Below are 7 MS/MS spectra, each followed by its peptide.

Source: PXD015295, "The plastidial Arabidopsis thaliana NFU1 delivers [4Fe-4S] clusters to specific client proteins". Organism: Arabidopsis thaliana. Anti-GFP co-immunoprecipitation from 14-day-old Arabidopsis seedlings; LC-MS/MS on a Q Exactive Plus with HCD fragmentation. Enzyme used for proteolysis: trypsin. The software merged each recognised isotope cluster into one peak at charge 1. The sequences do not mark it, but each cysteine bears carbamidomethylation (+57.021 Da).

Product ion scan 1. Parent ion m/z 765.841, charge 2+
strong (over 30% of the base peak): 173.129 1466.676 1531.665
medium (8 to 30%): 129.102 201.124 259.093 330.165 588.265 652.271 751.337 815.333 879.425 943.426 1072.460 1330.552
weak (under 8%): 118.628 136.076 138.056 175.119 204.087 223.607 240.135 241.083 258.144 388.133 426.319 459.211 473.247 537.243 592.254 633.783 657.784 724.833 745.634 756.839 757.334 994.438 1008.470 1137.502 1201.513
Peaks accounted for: y4 588.265 | y8 1072.460 | y9 1201.513 | b3 330.165 | b4 459.211 | b8 943.426 | y1-H2O 129.102 | y9-H2O++ 592.254 | a2 201.124 | precursor-H2O++ 756.839 | precursor-NH3++ 757.334 | immonium Y 136.076
Rank 1: DLTEEFAHYDYK
ID confidence: 90%
Formula: C70H95N15O24; Monoisotopic mass: 1529.6674 Da; Residues whose order the peaks leave open: D1-T3, E5-H8, Y9-K12

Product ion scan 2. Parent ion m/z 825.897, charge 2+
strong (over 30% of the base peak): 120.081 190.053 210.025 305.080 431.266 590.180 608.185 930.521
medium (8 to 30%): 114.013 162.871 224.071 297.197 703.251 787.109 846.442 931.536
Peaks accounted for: y4 431.266 | y9 930.521 | b1 190.053 | b2 305.080 | b5 608.185 | b5-H2O 590.180 | b6-H2O 703.251
Rank 1: [Acetyl]-M[Oxidation]DSDTLSGLLENVAK
ID confidence: 90%
Formula: C68H115N17O28S; Monoisotopic mass: 1649.7818 Da; Residues whose order the peaks leave open: S3-T5, S7-E11, N12-K15

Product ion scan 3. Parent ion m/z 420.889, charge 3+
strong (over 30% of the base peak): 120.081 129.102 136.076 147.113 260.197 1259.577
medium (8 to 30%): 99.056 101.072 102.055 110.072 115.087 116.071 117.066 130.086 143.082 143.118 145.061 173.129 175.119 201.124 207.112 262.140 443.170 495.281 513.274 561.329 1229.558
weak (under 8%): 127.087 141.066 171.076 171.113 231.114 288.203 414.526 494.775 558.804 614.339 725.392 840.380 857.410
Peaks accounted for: y1 147.113 | y2 260.197 | y5 561.329 | y9++ 494.775 | y10++ 558.804 | b2 145.061 | y1-H2O 129.102 | y1-NH3 130.086 | a2 117.066 | immonium Q 101.072
Rank 1: GSQDRGVVSDLK
ID confidence: 90%
Formula: C51H89N17O20; Monoisotopic mass: 1259.6470 Da; Residues whose order the peaks leave open: G1-S2, D4-V7, V8-D10

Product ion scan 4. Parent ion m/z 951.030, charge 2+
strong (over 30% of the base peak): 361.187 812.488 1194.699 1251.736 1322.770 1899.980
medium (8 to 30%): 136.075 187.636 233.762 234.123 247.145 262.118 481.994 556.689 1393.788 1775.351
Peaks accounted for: y7 812.488 | y11 1194.699 | y12 1251.736 | y13 1322.770 | b2 247.145 | b3 361.187 | internal-FN-CO 234.123 | internal-FN 262.118
Rank 1: VFNFAAGPATLPENVLLK
ID confidence: 90%
Formula: C90H141N21O24; Monoisotopic mass: 1900.0458 Da; Residues whose order the peaks leave open: V1-F2, F4-A5, P8-L11, P12-K18

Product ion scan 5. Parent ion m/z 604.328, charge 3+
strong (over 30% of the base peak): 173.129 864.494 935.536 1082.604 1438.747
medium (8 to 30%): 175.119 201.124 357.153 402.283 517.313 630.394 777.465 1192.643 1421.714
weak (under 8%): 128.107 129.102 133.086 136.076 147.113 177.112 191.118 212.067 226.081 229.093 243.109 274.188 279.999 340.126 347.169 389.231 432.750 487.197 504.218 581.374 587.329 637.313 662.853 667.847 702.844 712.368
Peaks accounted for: y1 175.119 | y2 274.188 | y5 630.394 | y6 777.465 | y6++ 389.231 | y7 864.494 | y7++ 432.750
Rank 1: ATDLPFKSSSFKDLVR
ID confidence: 90%
Formula: C82H131N21O25; Monoisotopic mass: 1809.9625 Da; Residues whose order the peaks leave open: A1-S9, K12-L14

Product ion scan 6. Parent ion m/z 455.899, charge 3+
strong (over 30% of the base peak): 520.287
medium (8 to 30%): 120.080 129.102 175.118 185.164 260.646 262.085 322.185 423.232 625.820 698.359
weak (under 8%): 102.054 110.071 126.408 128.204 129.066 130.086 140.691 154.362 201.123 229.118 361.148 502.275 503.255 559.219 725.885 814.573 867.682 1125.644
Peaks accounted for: y1 175.118 | y2 322.185 | y3 423.232 | y4 520.287 | y4++ 260.646 | b2 262.085 | b3 361.148 | y4-H2O 502.275 | y4-NH3 503.255 | b5-H2O 559.219 | internal-SL 201.123 | internal-VE 229.118 | immonium E 102.054 | immonium F 120.080
Rank 1: NM[Oxidation]VESLGVPTFR
ID confidence: 99%
Formula: C59H96N16O19S; Monoisotopic mass: 1364.6758 Da; Residues whose order the peaks leave open: N1-M2, E4-V8

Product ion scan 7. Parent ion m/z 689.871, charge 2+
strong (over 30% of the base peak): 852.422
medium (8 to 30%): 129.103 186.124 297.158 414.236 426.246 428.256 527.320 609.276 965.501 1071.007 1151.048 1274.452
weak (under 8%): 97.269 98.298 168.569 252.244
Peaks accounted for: y4 426.246 | y8 852.422 | y9 965.501 | b2 186.124 | b4 414.236 | b5 527.320 | y1-H2O 129.103 | b3-H2O 297.158
Rank 1: GKEVIPAEEHAAK
ID confidence: 90%
Formula: C60H99N17O20; Monoisotopic mass: 1377.7252 Da; Residues whose order the peaks leave open: G1-K2, E3-V4, P6-E9, H10-K13